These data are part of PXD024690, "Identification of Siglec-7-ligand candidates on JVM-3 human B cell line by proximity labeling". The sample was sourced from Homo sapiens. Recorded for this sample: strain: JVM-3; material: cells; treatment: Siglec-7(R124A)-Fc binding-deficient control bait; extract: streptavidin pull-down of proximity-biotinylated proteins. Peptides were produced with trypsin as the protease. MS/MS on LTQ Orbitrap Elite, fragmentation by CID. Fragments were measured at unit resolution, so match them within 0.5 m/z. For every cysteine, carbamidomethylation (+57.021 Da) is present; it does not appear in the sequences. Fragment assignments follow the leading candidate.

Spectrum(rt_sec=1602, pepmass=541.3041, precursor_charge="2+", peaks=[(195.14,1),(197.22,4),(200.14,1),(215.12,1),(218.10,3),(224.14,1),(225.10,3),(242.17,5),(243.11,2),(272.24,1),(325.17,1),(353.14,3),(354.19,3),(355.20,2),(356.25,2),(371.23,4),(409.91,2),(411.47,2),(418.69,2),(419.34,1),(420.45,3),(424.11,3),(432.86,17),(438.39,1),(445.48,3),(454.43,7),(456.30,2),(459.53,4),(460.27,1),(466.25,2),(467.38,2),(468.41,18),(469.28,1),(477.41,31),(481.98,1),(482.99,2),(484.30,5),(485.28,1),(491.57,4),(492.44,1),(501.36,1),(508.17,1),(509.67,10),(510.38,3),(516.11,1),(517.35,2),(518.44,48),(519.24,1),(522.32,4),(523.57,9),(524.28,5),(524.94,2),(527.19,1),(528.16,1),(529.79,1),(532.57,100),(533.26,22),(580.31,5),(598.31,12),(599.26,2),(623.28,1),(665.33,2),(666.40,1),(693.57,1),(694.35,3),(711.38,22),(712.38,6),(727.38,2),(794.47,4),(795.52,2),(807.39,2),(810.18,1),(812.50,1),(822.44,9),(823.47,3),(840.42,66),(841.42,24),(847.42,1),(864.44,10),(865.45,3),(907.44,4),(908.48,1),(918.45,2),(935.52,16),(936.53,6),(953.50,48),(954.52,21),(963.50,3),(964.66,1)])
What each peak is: y2 +AK at 218.10, y5 +S[Formyl]QH at 598.31, y6 +I at 711.38, y7 +E at 840.42, y8 +I at 953.50, y8(2+) at 477.41, b2 +KI at 242.17, b3 +E at 371.23, b4 +I at 484.30, b6 +S[Formyl]Q at 727.38, b7 +H at 864.44, b7(2+) at 432.86, b8 +A at 935.52, y5-H2O at 580.31, y6-NH3 at 694.35, y7-H2O at 822.44, b2-NH3 at 225.10, b3-H2O at 353.14, b8(2+) or y8-H2O(2+) at 468.41, precursor-H2O(2+) at 532.57, precursor-NH3(2+) at 533.26, b4 isotope at 485.28, y6 isotope at 712.38, y7 isotope at 841.42, b7 isotope at 865.45, y8 isotope at 954.52
Call: KIEIS[Formyl]QHAK
Certainty: 0.90
Modifications: formylation on S5
Precursor mass error: +0.8 ppm
Explained intensity: 70%
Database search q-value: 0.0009
Protein: Large ribosomal subunit protein eL43 (RPL37A, P61513)
Residues: 28-36
Neutral mass: 1080.594 Da